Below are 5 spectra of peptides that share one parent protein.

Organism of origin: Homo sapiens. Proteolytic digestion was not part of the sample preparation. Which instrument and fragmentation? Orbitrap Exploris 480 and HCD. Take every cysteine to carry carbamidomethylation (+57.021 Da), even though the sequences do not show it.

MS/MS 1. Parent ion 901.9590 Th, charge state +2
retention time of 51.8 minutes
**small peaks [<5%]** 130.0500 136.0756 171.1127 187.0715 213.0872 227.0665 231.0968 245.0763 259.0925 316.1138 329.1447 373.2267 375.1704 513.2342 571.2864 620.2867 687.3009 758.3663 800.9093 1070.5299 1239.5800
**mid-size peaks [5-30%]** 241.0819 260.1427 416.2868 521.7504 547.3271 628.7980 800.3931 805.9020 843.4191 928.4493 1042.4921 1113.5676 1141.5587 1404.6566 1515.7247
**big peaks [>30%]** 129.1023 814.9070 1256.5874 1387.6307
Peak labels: 171.1127: internal IG; 187.0715: b2; 213.0872: internal ET-18; 227.0665: internal DE-18; 231.0968: internal ET; 245.0763: internal DE; 260.1427: internal MK; 316.1138: b3; 329.1447: internal NVD; 373.2267: internal MKI; 375.1704: internal DMK; 416.2868: y4; 513.2342: b9-17^2; 521.7504: b9^2; 547.3271: y5; 571.2864: b10^2; 620.2867: b11-17^2; 628.7980: b11^2; 687.3009: b6; 758.3663: b13^2; 800.3931: b7; 805.9020: b14-18^2; 814.9070: b14^2; 843.4191: b15^2; 928.4493: b8; 1042.4921: b9; 1113.5676: a10; 1141.5587: b10; 1256.5874: b11; 1387.6307: b12; 1515.7247: b13
Sequence: ADETRNLQNVDMKIGV
Probability correct: 99%
Other candidates: none close

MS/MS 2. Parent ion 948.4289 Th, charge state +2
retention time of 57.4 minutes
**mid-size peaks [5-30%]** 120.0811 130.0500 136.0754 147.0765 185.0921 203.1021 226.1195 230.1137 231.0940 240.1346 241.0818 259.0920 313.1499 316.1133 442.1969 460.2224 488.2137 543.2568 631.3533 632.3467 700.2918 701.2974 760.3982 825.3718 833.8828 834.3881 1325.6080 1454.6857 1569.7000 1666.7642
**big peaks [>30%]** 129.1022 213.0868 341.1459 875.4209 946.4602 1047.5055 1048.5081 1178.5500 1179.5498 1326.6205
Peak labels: 120.0811: F immonium; 130.0500: y1-17; 147.0765: y1; 203.1021: a2; 213.0868: b2-18; 231.0940: b2; 316.1133: internal ADE; 341.1459: internal PDQ; 442.1969: internal TPDQ; 488.2137: internal PDQF; 631.3533: y5; 700.2918: b6-18; 760.3982: y6; 875.4209: y7; 946.4602: y8; 1047.5055: y9; 1048.5081: y9 13C; 1178.5500: y10; 1325.6080: y11
Sequence: ETPDQFMTADETRNLQ
Probability correct: 99%
Other candidates: none close

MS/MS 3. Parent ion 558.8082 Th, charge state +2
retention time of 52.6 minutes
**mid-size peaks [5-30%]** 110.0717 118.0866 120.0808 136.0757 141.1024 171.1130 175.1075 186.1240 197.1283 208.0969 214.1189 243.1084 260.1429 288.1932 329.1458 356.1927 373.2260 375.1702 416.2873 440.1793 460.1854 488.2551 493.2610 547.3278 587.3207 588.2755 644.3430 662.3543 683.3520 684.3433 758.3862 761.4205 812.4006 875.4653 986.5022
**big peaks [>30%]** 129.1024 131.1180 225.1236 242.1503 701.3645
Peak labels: 118.0866: y1; 175.1075: y2; 225.1236: b2-17; 242.1503: b2; 288.1932: y3; 329.1458: internal NVD; 356.1927: b3; 373.2260: internal MKI; 375.1702: internal DMK; 416.2873: y4; 460.1854: internal NVDM; 488.2551: internal DMKI; 493.2610: y9-18^2; 547.3278: y5; 644.3430: y6-18; 662.3543: y6; 761.4205: y7; 812.4006: b7-17; 875.4653: y8; 986.5022: y9-17
Sequence: LQNVDMKIGV
Probability correct: 99%
Other candidates: none close

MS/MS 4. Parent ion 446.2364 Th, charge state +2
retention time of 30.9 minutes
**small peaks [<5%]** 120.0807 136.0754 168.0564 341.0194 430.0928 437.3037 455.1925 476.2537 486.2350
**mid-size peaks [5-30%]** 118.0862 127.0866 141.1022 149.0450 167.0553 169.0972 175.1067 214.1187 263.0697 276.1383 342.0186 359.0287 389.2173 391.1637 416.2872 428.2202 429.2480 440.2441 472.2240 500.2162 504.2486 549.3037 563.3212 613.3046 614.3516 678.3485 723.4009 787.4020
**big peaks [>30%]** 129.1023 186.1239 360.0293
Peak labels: 118.0862: y1; 175.1067: y2; 186.1239: a2; 214.1187: b2; 391.1637: internal DM(ox)K; 416.2872: y4; 504.2486: internal DM(ox)KI; 563.3212: y5; 614.3516: y6-64; 678.3485: y6
Sequence: NVDM(ox)KIGV
Probability correct: 99%
Other candidates: none close

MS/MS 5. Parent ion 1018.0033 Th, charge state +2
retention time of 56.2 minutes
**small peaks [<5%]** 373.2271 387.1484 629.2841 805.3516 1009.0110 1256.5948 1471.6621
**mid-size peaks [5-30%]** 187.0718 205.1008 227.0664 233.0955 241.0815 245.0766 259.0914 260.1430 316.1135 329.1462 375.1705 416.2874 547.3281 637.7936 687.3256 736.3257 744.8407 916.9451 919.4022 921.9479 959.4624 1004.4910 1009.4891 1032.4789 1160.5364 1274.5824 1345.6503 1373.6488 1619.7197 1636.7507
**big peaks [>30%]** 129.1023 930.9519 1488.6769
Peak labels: 187.0718: internal AD; 205.1008: a2; 227.0664: internal DE-18; 233.0955: b2; 245.0766: internal DE; 260.1430: internal MK; 316.1135: internal ADE; 329.1462: internal NVD; 373.2271: internal MKI; 375.1705: internal DMK; 416.2874: y4; 547.3281: y5; 629.2841: b11-17^2; 637.7936: b11^2; 687.3256: b12^2; 736.3257: b13-17^2; 744.8407: b13^2; 805.3516: b7; 919.4022: b8; 921.9479: b16-18^2; 930.9519: b16^2; 959.4624: b17^2; 1009.4891: p-17^2; 1032.4789: b9; 1160.5364: b10; 1274.5824: b11; 1345.6503: a12; 1373.6488: b12; 1471.6621: b13-17; 1488.6769: b13; 1619.7197: b14
Sequence: MTADETRNLQNVDMKIGV
Probability correct: 99%
Other candidates: none close

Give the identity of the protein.
CD44 antigen (CD44, P16070).

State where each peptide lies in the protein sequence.
ETPDQFMTADETRNLQ (719-734), MTADETRNLQNVDMKIGV (725-742), ADETRNLQNVDMKIGV (727-742), LQNVDMKIGV (733-742), NVDMKIGV (735-742).

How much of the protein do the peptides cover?
A total of 24 of 742 residues (3%).